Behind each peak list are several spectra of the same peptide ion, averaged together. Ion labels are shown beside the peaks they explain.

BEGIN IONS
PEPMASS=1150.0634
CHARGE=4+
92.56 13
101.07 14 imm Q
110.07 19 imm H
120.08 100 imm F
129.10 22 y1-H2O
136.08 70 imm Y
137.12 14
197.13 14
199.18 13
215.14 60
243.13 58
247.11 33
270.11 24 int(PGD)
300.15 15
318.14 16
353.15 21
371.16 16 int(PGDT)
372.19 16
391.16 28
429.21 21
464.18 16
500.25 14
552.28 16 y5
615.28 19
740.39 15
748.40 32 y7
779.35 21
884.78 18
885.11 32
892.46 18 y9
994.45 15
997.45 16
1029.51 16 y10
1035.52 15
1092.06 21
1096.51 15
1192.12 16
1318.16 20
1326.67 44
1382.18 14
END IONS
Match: Q[-17.0265]PHSGSQANFAVYTALLEPGDTVLGMNLAHGGHLTHGSPVNFSGK
Posterior probability: 60%
Runners-up: none in contention

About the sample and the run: Sample origin: Escherichia coli. Method used for fragmentation: HCD.